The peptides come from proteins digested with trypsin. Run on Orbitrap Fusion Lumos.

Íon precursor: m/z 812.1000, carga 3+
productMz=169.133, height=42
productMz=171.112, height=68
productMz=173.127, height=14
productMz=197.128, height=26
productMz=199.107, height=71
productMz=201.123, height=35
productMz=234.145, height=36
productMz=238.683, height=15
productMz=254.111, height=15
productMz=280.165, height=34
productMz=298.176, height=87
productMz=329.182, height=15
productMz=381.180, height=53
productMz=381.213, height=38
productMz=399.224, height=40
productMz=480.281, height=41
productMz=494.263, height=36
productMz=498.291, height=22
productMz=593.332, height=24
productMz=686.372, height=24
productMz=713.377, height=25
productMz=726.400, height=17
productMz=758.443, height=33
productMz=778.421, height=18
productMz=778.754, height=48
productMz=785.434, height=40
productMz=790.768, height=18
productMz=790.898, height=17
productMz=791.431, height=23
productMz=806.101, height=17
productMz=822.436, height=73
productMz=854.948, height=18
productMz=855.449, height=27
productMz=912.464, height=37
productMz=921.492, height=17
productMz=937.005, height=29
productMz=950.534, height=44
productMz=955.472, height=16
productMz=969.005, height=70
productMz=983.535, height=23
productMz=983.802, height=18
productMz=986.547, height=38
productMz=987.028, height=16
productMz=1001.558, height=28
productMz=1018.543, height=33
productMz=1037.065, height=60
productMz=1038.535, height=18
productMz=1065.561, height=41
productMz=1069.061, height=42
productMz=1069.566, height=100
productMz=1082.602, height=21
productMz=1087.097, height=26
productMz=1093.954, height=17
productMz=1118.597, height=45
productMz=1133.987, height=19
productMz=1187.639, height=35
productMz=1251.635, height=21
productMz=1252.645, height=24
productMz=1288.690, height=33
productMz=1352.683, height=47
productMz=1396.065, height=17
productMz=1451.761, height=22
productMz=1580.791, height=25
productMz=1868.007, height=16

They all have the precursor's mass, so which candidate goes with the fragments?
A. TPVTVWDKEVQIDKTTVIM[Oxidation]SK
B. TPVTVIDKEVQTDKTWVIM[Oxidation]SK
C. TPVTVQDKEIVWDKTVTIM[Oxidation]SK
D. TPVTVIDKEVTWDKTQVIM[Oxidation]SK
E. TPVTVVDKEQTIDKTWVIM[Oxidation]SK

D, i.e. TPVTVIDKEVTWDKTQVIM[Oxidation]SK.

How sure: 99%
Peak labels:
169.133  int PV-CO
171.112  a2
173.127  int VT-CO
197.128  int PV
199.107  b2
201.123  int VT
234.145  y2
280.165  b3-H2O
298.176  b3
329.182  int TQV
381.180  y3
381.213  b4-H2O
399.224  b4
480.281  b5-H2O
494.263  y4
498.291  b5
593.332  y5
726.400  b7
758.443  y7-CH4SO
778.421  y20(3+)
778.754  y20(3+) M+1
790.768  p-CH4SO(3+)
790.898  y13(2+)
806.101  p-H2O(3+)
822.436  y7
854.948  y14(2+)
855.449  y14(2+) M+1
912.464  y15(2+)
921.492  b16(2+)
937.005  y16-CH4SO(2+)
950.534  y8
969.005  y16(2+)
983.535  b9
1001.558  y9-CH4SO
1018.543  y17(2+)
1037.065  y18-CH4SO(2+)
1065.561  y9
1069.061  y18(2+)
1069.566  y18(2+) M+1
1082.602  b10
1118.597  y19(2+)
1187.639  y10-CH4SO
1251.635  y10
1252.645  y10 M+1
1288.690  y11-CH4SO
1352.683  y11
1451.761  y12
1580.791  y13